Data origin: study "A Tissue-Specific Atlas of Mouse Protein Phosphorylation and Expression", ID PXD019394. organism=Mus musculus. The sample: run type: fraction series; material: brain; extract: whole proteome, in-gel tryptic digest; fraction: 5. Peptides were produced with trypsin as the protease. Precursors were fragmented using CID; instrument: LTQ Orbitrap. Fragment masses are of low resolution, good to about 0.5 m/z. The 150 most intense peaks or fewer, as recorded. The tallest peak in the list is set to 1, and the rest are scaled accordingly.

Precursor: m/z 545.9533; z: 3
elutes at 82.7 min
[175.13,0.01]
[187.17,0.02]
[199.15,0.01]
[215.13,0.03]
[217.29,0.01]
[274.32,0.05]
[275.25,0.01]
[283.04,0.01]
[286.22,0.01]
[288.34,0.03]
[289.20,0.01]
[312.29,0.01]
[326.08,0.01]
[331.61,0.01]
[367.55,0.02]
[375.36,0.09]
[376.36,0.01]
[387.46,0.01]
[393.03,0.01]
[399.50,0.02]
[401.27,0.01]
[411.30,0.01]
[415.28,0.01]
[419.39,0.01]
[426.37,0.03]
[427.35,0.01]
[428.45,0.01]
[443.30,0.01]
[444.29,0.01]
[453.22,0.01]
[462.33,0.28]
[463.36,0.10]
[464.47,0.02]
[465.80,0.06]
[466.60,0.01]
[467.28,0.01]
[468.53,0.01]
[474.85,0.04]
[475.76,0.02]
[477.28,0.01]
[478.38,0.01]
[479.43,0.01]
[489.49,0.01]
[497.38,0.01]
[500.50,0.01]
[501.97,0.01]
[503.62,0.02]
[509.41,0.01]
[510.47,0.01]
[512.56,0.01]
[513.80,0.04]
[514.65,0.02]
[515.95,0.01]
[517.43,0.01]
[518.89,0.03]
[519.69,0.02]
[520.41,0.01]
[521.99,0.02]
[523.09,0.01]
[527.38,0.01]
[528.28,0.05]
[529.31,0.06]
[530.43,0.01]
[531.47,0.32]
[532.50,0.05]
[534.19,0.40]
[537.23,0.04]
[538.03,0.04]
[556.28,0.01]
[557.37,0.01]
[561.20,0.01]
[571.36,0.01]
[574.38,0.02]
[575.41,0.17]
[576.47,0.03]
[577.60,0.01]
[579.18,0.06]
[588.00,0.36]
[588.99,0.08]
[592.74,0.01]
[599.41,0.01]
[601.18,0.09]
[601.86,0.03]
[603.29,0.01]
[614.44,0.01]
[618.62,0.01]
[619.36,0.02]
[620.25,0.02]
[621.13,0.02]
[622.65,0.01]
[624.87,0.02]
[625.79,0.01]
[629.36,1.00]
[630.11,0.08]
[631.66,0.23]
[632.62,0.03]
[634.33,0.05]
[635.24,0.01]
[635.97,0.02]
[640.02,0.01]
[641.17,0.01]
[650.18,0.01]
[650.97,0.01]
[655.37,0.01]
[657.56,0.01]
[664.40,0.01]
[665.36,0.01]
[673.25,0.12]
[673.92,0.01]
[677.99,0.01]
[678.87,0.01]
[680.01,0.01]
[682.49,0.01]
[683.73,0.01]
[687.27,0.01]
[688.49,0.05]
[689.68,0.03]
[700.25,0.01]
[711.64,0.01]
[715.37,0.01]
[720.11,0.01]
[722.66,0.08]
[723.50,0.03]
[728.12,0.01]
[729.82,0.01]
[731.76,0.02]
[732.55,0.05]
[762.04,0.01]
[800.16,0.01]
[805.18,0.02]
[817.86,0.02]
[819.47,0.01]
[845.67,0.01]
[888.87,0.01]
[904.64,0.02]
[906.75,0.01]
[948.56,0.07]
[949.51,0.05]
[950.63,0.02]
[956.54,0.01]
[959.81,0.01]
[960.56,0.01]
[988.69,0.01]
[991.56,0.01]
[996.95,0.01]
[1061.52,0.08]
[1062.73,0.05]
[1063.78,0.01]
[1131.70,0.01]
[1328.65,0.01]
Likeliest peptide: C(pam)VDMVISELISTVR
Posterior probability: 80%
Interpreted peaks: 288.34 = y5^2, 375.36 = y3, 376.36 = y3 M+1, 462.33 = y4, 463.36 = y4 M+1, 465.80 = b8-18^2, 474.85 = b8^2, 531.47 = b9^2, 575.41 = y5, 576.47 = y5 M+1, 588.00 = b10^2, 601.18 = b5-18, 619.36 = b5, 631.66 = b11^2, 688.49 = y6, 689.68 = y6 M+1, 722.66 = b13-18^2 or y13-18^2, 904.64 = y8, 948.56 = b8, 949.51 = b8 M+1, 1061.52 = b9